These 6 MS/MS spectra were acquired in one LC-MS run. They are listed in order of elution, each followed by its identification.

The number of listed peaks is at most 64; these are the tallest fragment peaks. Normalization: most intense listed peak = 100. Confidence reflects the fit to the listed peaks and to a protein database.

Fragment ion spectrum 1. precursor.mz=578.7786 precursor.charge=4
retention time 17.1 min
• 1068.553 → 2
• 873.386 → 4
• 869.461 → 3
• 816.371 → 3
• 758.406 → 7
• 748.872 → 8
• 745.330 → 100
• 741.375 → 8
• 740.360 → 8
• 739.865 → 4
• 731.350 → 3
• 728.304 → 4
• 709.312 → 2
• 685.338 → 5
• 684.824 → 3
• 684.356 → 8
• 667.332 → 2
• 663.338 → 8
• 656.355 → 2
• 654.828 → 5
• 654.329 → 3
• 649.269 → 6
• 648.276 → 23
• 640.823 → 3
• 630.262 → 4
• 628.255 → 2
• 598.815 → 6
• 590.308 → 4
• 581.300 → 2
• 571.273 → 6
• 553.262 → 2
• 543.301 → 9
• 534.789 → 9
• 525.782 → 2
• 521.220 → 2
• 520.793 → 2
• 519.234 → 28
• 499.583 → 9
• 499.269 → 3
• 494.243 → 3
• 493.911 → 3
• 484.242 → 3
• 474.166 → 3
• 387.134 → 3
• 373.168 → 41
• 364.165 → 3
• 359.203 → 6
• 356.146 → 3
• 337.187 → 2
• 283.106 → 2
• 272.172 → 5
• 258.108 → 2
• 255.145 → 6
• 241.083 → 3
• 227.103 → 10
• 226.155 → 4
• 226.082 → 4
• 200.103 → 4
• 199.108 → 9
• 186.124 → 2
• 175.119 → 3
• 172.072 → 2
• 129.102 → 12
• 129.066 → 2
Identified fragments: y1 +R = 175.12; y2 +P = 272.17; y3 +S = 359.20; y4 +C[Carbamidomethyl] = 519.23; y5 +E = 648.28; y6 +P = 745.33; y6^2+ = 373.17; y7 +A = 816.37; y8 +G = 873.39; b2 +KP = 226.16; b4 +EE = 484.24; b5 +S = 571.27; b6 +L = 684.36; b7 +G = 741.38; b10^2+ +KGA = 499.27; b11^2+ +A = 534.79; b12^2+ +Q = 598.82; b13^2+ +E = 663.34; b15^2+ +NG = 748.87; b15^3+ = 499.58; y2-NH3 = 255.15; y5-H2O = 630.26; y6-NH3 = 728.30; y6-H2O^2+ = 364.17; b3-H2O = 337.19; b5-H2O = 553.26; b6-NH3 = 667.33; b11-H2O^2+ = 525.78; b12-NH3^2+ = 590.31; b13-H2O^2+ = 654.33; b13-NH3^2+ = 654.83; b15-H2O^2+ = 739.87; b15-NH3^2+ = 740.36; int(GA) = 129.07; int(NG) = 172.07; int(GK) = 186.12; int(PE-CO) = 199.11; int(AQ) = 200.10; int(PE) = 227.10; int(QE) = 258.11; int(PEE) = 356.15; int(PEC[Carbamidomethyl]) = 387.13; int(PEC[Carbamidomethyl]S) = 474.17
Assignment: KPEESLGKGAAQENGAPEC[Carbamidomethyl]SPR
Confidence: almost certain
Residues whose order the peaks leave open: K1-P2, K8-A10

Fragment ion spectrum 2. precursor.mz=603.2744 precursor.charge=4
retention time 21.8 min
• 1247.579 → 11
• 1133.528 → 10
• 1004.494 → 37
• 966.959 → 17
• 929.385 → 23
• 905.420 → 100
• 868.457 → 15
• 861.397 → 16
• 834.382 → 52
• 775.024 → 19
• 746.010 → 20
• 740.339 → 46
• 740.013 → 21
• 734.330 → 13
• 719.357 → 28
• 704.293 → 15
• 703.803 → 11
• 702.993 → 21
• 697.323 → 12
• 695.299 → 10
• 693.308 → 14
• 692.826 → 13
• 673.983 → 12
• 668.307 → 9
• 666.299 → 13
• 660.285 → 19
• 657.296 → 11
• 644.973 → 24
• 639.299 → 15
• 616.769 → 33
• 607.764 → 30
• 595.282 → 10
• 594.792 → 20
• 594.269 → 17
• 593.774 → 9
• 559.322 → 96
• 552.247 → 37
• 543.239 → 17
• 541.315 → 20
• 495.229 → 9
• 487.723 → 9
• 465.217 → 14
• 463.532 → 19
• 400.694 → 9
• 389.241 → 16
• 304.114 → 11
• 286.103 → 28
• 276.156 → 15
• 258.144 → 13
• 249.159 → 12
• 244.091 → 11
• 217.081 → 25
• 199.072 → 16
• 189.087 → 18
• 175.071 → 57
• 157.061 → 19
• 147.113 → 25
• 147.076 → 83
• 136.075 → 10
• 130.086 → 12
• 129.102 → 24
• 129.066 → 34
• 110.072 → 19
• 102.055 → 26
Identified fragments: y1 +K = 147.11; y2 +E = 276.16; y3 +L = 389.24; y6 +DSQ = 719.36; y7 +D = 834.38; y8 +A = 905.42; y9 +V = 1004.49; y10 +E = 1133.53; y11 +N = 1247.58; y12^2+ +H = 692.83; y15^2+ +HSL = 861.40; y17^2+ +PN = 966.96; y17^3+ = 644.97; y18^3+ +S = 673.98; y19^3+ +S = 702.99; y20^3+ +E = 746.01; y21^3+ +S = 775.02; b2 +SS = 175.07; b3 +E = 304.11; b13^2+ = 703.80; y1-H2O = 129.10; y1-NH3 = 130.09; y2-H2O = 258.14; b2-H2O = 157.06; b3-H2O = 286.10; a2 = 147.08; int(SE-CO) = 189.09; int(SE-H2O) = 199.07; int(SE) = 217.08; int(NE) = 244.09; imm(E) = 102.06; imm(H) = 110.07
Assignment: SSESSPNHSLHNEVADDSQLEK
Confidence: almost certain
Residues whose order the peaks leave open: P6-N7, H8-L10, D17-Q19

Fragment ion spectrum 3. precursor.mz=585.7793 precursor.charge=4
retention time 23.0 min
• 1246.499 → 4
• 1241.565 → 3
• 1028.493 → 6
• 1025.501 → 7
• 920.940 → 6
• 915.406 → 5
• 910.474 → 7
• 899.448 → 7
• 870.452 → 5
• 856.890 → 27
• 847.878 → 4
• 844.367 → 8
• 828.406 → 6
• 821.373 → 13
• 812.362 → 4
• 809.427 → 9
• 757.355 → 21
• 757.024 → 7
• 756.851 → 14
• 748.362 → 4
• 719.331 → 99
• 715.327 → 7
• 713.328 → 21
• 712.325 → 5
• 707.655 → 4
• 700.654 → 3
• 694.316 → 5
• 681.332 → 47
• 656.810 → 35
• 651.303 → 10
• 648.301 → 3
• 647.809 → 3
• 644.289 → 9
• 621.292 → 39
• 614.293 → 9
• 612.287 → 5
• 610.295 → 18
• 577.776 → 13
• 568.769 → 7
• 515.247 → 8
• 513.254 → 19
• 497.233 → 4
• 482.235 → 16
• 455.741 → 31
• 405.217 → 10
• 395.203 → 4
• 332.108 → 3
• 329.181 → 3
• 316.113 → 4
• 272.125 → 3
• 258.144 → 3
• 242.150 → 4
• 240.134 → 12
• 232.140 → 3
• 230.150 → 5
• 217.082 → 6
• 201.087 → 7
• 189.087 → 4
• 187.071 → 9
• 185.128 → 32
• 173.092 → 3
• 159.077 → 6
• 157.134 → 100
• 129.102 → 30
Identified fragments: y2 +GR = 232.14; y3 +Y = 395.20; y4 +S = 482.24; y5 +Q = 610.30; y6 +A = 681.33; y7 +K = 809.43; y7^2+ = 405.22; y8 +T = 910.47; y8^2+ = 455.74; y9 +D = 1025.50; y9^2+ = 513.25; y10^2+ +E = 577.78; y11 +S = 1241.57; y11^2+ = 621.29; y12^2+ +A = 656.81; y14^2+ +AE = 756.85; y15^2+ +E = 821.37; y16^2+ +A = 856.89; y17^2+ +K = 920.94; y17^3+ = 614.29; y20^3+ +GEE = 719.33; y21^3+ +L = 757.02; b2 +AL = 185.13; b3 +G = 242.15; b8 = 828.41; b9 +A = 899.45; b10 +E = 1028.49; y10-H2O^2+ = 568.77; y11-H2O^2+ = 612.29; y12-H2O^2+ = 647.81; y12-NH3^2+ = 648.30; y13-H2O^2+ = 712.33; y15-H2O^2+ = 812.36; y16-H2O^2+ = 847.88; a2 = 157.13; int(AS) = 159.08; int(AE-CO) = 173.09; int(GE) = 187.07; int(SE-CO) = 189.09; int(AE) = 201.09; int(SE) = 217.08; int(TK) = 230.15; int(EK-H2O) = 240.13; int(EK) = 258.14; int(AEA) = 272.13; int(GEE) = 316.11; int(EKA) = 329.18; int(SED) = 332.11; y14^2+ isotope = 757.36
Assignment: ALGEEKAEAEASEDTKAQSYGR
Confidence: almost certain
Residues whose order the peaks leave open: G21-R22

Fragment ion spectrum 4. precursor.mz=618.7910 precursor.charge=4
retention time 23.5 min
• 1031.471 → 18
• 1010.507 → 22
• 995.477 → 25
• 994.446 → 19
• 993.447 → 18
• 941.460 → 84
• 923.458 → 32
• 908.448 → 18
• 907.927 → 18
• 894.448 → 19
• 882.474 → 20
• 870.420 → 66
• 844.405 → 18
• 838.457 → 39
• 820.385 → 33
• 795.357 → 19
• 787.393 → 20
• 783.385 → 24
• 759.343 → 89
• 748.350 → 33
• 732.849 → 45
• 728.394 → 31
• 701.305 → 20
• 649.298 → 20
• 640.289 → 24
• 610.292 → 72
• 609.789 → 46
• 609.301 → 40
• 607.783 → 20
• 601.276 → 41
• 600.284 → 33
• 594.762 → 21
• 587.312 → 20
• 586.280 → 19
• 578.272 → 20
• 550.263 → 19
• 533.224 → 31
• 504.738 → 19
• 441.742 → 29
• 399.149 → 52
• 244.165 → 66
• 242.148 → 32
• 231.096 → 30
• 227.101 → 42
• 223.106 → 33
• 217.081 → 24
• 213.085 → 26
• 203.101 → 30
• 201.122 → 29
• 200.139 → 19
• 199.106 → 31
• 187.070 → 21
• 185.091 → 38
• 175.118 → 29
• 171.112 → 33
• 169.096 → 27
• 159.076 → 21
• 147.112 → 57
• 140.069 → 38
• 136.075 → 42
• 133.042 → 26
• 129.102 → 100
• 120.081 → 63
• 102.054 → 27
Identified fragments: y1 +K = 147.11; y6 = 783.39; y7 +S = 870.42; y8 +A = 941.46; y10^2+ +C[Carbamidomethyl]I = 607.78; y13^2+ +SSE = 759.34; y16^2+ +PTV = 907.93; b2 +ET = 231.10; y1-H2O = 129.10; b2-H2O = 213.09; b6-H2O = 640.29; a1 = 102.05; a2 = 203.10; imm(C(cam)) = 133.04; imm(Y) = 136.08
Assignment: ETPSKDPTVSSEC[Carbamidomethyl]IASSEYKEK
Confidence: highly likely
Residues whose order the peaks leave open: E1-T2, P3-D6, P7-V9, S10-E12, C13-I14, S17-E21

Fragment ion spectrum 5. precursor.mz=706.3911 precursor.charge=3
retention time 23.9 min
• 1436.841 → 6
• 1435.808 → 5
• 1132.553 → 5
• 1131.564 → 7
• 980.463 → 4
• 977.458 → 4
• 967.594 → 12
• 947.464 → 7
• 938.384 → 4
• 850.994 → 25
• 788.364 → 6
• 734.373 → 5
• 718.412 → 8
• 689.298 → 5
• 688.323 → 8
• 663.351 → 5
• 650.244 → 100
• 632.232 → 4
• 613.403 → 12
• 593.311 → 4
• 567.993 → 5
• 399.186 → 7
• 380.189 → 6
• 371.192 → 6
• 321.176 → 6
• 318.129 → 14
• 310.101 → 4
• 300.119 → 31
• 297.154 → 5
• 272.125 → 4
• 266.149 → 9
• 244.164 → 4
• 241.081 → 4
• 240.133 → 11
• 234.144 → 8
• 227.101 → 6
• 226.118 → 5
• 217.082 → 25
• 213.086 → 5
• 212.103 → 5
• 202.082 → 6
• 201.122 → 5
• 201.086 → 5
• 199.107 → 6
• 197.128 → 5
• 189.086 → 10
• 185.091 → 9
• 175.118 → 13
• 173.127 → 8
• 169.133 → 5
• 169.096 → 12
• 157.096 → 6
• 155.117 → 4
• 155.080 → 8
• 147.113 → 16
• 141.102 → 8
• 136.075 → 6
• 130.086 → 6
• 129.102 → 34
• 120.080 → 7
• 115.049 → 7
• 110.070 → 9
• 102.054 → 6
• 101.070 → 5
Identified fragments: y1 +K = 147.11; y6 = 613.40; y9 +PEK = 967.59; y15^2+ = 718.41; y18^2+ +PPA = 850.99; b2 +SE = 217.08; b3 +T = 318.13; y1-H2O = 129.10; y1-NH3 = 130.09; b3-H2O = 300.12; b4-H2O = 399.19; b13-H2O = 1132.55; a2 = 189.09; int(APA) = 240.13; int(PPA) = 266.15; imm(E) = 102.05
Assignment: SETVPPAPAASAAPEKPLAGKK
Confidence: highly likely
Residues whose order the peaks leave open: S1-E2, P5-A7, P8-A13, P14-K16, P17-K21

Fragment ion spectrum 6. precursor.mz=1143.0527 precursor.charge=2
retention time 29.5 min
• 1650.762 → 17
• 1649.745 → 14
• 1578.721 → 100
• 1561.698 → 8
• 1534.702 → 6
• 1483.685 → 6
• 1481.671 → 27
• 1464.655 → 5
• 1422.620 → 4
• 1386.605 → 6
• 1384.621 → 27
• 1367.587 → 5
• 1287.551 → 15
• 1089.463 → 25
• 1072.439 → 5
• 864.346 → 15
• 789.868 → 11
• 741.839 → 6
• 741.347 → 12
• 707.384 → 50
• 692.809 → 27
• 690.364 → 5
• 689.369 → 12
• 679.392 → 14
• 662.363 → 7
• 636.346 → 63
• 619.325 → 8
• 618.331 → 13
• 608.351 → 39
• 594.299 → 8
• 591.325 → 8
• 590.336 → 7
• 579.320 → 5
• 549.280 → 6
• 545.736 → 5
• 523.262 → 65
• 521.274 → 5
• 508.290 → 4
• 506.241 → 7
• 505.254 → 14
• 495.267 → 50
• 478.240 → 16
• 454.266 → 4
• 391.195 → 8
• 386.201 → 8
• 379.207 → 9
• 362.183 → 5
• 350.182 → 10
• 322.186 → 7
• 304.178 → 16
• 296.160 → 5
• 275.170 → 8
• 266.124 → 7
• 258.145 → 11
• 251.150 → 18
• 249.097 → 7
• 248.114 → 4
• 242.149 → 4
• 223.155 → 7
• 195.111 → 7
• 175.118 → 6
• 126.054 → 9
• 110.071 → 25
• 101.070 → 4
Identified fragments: y1 +R = 175.12; y3 +SE = 391.20; y7 = 864.35; y10 +PGA = 1089.46; y12 +PT = 1287.55; y13 +P = 1384.62; y13^2+ = 692.81; y14 +P = 1481.67; y14^2+ = 741.35; y15 +P = 1578.72; y15^2+ = 789.87; y16 +A = 1649.75; b3 +SGL = 258.15; b4 +Q = 386.20; b5 +H = 523.26; b6 +L = 636.35; b7 +A = 707.38; y10-NH3 = 1072.44; y13-NH3 = 1367.59; y14-NH3 = 1464.66; y15-NH3 = 1561.70; b5-H2O = 505.25; b5-NH3 = 506.24; b6-H2O = 618.33; b6-NH3 = 619.33; b7-H2O = 689.37; b7-NH3 = 690.36; a5 = 495.27; a6 = 608.35; a7 = 679.39; int(PP) = 195.11; int(HL-CO) = 223.16; int(LQ) = 242.15; int(HL) = 251.15; int(QH) = 266.12; int(PPT) = 296.16; int(HLA) = 322.19; int(LQH) = 379.21; int(PPTPGA) = 521.27; imm(Q) = 101.07; imm(H) = 110.07
Assignment: SGLQHLAPPPPTPGAPC[Carbamidomethyl]SESER
Confidence: almost certain
Residues whose order the peaks leave open: S1-L3, P11-T12, P13-A15, P16-E19, S20-E21

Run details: Sample details: run type: standard. The spectra were recorded with HCD fragmentation. Origin: chemical peptide synthesis.